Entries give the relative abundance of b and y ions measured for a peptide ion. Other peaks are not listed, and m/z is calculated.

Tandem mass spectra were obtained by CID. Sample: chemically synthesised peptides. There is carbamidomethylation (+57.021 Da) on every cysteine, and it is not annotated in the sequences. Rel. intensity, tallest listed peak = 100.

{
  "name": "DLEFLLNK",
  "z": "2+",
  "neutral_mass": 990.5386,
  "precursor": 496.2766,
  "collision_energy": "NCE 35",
  "masses": [147.113, 229.118, 244.166, 261.156, 317.700, 358.161, 374.240, 382.221, 438.763, 487.324, 505.229, 618.313, 634.392, 731.397, 763.435, 845.440, 876.519],
  "heights": [1, 43, 3, 16, 1, 28, 21, 3, 1, 50, 5, 20, 67, 20, 100, 6, 1],
  "label": ["y1", "b2", "y4++", "y2", "y5++", "b3", "y3", "y6++", "y7++", "y4", "b4", "b5", "y5", "b6", "y6", "b7", "y7"]
}

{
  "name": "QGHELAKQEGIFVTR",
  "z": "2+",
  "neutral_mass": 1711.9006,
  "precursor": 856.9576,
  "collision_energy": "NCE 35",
  "masses": [276.167, 323.146, 375.235, 382.706, 411.229, 452.189, 475.259, 522.303, 539.306, 565.273, 596.309, 631.367, 635.388, 636.310, 669.844, 692.409, 695.888, 719.378, 764.405, 764.418, 821.452, 892.464, 949.510, 1021.506, 1077.605, 1078.528, 1148.642, 1191.612, 1261.726, 1338.680, 1390.769, 1437.749, 1527.828, 1538.796, 1584.849],
  "heights": [8, 4, 9, 1, 3, 10, 4, 34, 7, 13, 11, 2, 8, 27, 2, 65, 10, 4, 100, 100, 49, 4, 87, 14, 51, 30, 53, 6, 39, 4, 18, 6, 1, 9, 1],
  "label": ["y2", "b3", "y3", "b7++", "y7++", "b4", "y8++", "y4", "y9++", "b5", "b11++", "y11++", "y5", "b6", "b12++", "y6", "y12++", "b13++", "b7", "y13++", "y7", "b8", "y8", "b9", "y9", "b10", "y10", "b11", "y11", "b12", "y12", "b13", "y13", "b14", "y14"]
}

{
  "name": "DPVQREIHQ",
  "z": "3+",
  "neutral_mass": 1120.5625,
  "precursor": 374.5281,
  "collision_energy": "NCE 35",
  "masses": [147.076, 199.113, 213.087, 263.635, 284.135, 298.661, 312.155, 341.685, 363.182, 397.219, 440.214, 488.254, 503.775, 526.262, 596.315, 682.363, 725.358, 838.442],
  "heights": [28, 1, 2, 1, 1, 18, 1, 96, 100, 6, 81, 3, 2, 1, 1, 1, 1, 1],
  "label": ["y1", "y3++", "b2", "y4++", "y2", "b5++", "b3", "y5++", "b6++", "y3", "b4", "b8++", "y8++", "y4", "b5", "y5", "b6", "b7"]
}